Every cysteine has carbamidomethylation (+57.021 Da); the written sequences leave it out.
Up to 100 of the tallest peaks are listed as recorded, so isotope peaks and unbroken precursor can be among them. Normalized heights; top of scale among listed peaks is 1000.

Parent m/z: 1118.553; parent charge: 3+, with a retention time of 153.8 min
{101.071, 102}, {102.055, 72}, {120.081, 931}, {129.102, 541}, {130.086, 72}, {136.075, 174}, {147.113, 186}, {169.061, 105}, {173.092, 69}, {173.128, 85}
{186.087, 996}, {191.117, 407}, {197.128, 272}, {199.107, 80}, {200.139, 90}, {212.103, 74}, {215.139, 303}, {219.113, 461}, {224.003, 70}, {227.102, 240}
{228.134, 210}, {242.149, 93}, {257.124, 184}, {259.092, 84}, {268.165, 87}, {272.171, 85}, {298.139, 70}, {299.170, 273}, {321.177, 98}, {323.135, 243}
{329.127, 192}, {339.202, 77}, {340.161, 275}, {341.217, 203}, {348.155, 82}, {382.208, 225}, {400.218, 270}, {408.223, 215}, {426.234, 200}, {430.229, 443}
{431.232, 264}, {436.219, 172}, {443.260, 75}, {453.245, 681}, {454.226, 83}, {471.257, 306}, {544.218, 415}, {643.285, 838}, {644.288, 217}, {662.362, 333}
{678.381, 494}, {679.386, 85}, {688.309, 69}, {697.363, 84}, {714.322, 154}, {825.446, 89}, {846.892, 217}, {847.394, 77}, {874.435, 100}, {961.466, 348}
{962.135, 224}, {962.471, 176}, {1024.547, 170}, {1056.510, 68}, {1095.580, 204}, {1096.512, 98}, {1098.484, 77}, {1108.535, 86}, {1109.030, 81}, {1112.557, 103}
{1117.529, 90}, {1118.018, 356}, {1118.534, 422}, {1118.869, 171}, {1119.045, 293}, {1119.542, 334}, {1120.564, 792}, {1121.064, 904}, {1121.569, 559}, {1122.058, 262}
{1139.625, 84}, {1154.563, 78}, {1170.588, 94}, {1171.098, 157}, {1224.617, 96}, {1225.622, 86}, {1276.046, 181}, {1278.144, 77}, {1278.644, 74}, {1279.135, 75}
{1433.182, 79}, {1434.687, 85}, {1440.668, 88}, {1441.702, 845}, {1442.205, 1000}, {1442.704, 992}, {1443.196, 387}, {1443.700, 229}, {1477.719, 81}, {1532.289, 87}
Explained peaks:
mz,ion
1442.205,y26++ isotope
186.087,b2+
1442.704,y26++ 2nd isotope
120.081,immonium F
1121.064,y20++ isotope
1441.702,y26++
643.285,int(PACSQV)
1120.564,y20++
453.245,b5-H2O+
1121.569,y20++ 2nd isotope
129.102,y1-H2O+
678.381,y6+
544.218,int(PACSQ)
1443.196,y26++ 3rd isotope
471.257,b5+
215.139,int(LT)
299.170,b3+
197.128,int(VP)
400.218,b4+
382.208,b4-H2O+
644.288,int(PACSQV) isotope
228.134,int(QV)
1095.580,y10+
329.127,int(PAC)
147.113,y1+
136.075,immonium Y
1024.547,y9+
169.061,b2-NH3+
101.071,immonium Q
1096.512,b11-NH3+
321.177,y3+
1224.617,y11+
242.149,int(QL)
200.139,int(QV-CO)
1225.622,y11+ isotope
679.386,y6+ isotope
454.226,b5-NH3+
1433.182,y26-NH3++
339.202,int(PLQ)
443.260,a5+
102.055,immonium E
130.086,y1-NH3+
173.092,int(TA)
Ranking:
#1 GQLTAPACSQVPLQDYQSALEASMKPFISSK via the M+1 peak (about even)
#2 GQLTAPACSQ(+0.98)VPLQDYQSALEASMKPFISSK (less likely)
#3 GQLTAPACSQVPLQ(+0.98)DYQSALEASMKPFISSK (less likely)
Taxon: Homo sapiens

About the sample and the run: Biological source: Homo sapiens. The sample: method: strong cation exchange fractionation; extract: strong cation exchange peptide fraction; fraction: SCX fraction 5. The digestion used trypsin. MS2 fragmentation method: HCD.